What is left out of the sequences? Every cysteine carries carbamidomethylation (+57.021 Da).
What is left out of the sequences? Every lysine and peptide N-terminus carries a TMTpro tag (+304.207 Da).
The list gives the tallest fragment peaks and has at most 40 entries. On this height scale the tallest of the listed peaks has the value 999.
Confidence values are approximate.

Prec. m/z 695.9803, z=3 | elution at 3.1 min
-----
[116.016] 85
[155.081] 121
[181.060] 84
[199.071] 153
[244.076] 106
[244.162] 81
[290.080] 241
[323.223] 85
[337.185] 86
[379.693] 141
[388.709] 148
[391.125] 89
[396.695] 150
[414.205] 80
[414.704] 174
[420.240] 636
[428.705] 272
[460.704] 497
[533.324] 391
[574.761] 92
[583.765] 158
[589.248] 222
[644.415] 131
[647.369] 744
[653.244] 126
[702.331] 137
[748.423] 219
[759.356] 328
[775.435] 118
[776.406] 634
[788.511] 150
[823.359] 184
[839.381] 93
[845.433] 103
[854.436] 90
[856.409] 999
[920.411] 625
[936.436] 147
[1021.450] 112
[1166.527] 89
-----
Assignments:
- 155.081: internal PG
- 290.080: internal EC
- 391.125: internal CET
- 420.240: b_1
- 428.705: y_8-CH4SO^2
- 460.704: y_8^2
- 533.324: b_2
- 589.248: y_5-CH4SO
- 647.369: b_3
- 653.244: y_5
- 702.331: y_6-CH4SO
- 759.356: y_7-CH4SO
- 776.406: b_4
- 823.359: y_7
- 856.409: y_8-CH4SO
- 920.411: y_8
- 936.436: b_5
- 1021.450: y_9
- 1166.527: b_7
Proposed peptide: DINECETPGICM[+15.9949]NGR
Conf.: 99%
Alternative assignments: none in contention
Chemical formula: C76[13C]7H137N23[15N]2O31S3
Theoretical neutral mass: 2084.9250 Da
Explained intensity: 72%
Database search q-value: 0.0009
Organism: Homo sapiens
Precursor neutral mass: 2084.919 Da
Order taken from the database: G9-I10, C11-R15

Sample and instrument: Organism of origin: Homo sapiens. Experimental condition: run type: fraction series; material: spinal cord tissue; extract: high-pH reversed-phase peptide fraction; fraction: 43. enzyme=trypsin. The spectra come from Orbitrap Astral, and fragmentation was by HCD.